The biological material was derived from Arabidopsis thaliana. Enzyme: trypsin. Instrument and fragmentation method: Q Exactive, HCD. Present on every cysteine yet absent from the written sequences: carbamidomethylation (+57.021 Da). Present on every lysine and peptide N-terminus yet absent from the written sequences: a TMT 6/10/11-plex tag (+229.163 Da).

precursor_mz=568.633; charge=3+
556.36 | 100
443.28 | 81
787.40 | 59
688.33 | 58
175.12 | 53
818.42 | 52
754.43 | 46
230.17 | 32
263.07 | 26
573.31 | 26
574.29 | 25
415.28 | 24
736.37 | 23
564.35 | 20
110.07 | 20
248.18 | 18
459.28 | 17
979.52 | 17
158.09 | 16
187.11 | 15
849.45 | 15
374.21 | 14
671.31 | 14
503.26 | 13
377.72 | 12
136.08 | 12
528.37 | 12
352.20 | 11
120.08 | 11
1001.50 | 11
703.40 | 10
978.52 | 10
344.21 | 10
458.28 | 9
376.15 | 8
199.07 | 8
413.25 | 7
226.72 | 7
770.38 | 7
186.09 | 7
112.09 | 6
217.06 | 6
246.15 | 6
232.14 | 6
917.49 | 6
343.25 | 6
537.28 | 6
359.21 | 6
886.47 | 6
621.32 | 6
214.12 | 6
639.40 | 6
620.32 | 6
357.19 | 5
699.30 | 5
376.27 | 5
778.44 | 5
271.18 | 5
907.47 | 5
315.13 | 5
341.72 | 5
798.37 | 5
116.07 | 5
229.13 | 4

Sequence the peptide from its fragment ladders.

For precursor m/z 568.633 and charge 3+: neutral mass 1702.877 Da.

From a start of water plus a proton (19.018), the y ions read from the C-terminal end:
y1 175.12: +156.10 = R
y2 246.15: +71.03 = A
y3 374.21: +128.06 = Q
y4 503.26: +129.05 = E
y5 574.29: +71.03 = A
y6 688.33: +114.04 = N
y7 787.40: +99.07 = V
y8 886.47: +99.07 = V
y9 1001.50: +115.03 = D
MH+ - last y ion: 702.38 = unidentified residues

Here is the b series, read from the N-terminus and starting from a proton (1.007):
b? 344.21: +343.20 = perhaps N, or G + G, after taking off the terminal +229.16
b? 443.28: +99.07 = V
b? 556.36: +113.08 = L/I
b? 703.40: +147.04 = M(+15.99)
b? 818.42: +115.02 = D
b? 917.49: +99.07 = V

Putting the steps together: [343.20]VLM[Oxidation]DVVNAEQAR. This is not a full sequence. Any L could be I.

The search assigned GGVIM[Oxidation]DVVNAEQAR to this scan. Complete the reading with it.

[TMT6plex]-GG accounts for the 343.20 gap (calc. 343.206).
Total: 1702.888 Da calculated, 1702.877 Da from the precursor.

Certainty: 99%
Annotation:
m/z 112.09: imm. R-NH3
m/z 158.09: y1-NH3
m/z 175.12: y1
m/z 186.09: internal-NA
m/z 214.12: internal-VN
m/z 229.13: y2-NH3
m/z 230.17: cleaved tag
m/z 246.15: y2
m/z 263.07: internal-M[Oxidation]D
m/z 315.13: internal-NAE
m/z 344.21: b2
m/z 357.19: y3-NH3
m/z 374.21: y3
m/z 376.15: internal-IM[Oxidation]D
m/z 415.28: a3
m/z 443.28: b3
m/z 503.26: y4
m/z 528.37: a4
m/z 556.36: b4
m/z 574.29: y5
m/z 639.40: b5-CH4SO
m/z 671.31: y6-NH3
m/z 688.33: y6
m/z 703.40: b5
m/z 754.43: b6-CH4SO
m/z 770.38: y7-NH3
m/z 787.40: y7
m/z 818.42: b6
m/z 886.47: y8
m/z 917.49: b7
m/z 1001.50: y9